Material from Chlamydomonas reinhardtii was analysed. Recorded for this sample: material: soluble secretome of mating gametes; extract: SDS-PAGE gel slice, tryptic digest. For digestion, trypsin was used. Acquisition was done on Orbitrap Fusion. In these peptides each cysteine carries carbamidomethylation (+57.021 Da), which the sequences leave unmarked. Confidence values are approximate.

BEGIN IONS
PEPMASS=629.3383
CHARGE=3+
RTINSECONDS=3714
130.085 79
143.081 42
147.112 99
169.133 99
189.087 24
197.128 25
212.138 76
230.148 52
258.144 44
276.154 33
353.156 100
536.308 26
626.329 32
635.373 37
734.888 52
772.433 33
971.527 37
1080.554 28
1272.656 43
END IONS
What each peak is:
ion	m/z
y(1)	147.112
y(2)	276.154
y(4)	536.308
y(5)	635.373
y(6)	772.433
y(8)	971.527
y(11)	1272.656
y(13)++	734.888
b(2)	189.087
b(5)++	258.144
y(1)-NH3	130.085
int. PV-CO	169.133
int. PV	197.128
int. TK-H2O	212.138
int. TK	230.148
Candidates:
#1 TSTKPVAETAQHVFIEK	very high, 99%
Calculated monoisotopic mass: 1884.9945 Da | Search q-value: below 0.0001 | Protein match: Queuosine 5'-phosphate N-glycosylase/hydrolase (CHLRE_07g344150v5, A0A2K3DKT0) | Position in protein: 37-53 | Species: Chlamydomonas reinhardtii | Neutral mass: 1884.993 Da | Residues the ladder does not order: T1-S2, T3-K4, A7-T9, A10-Q11, F14-I15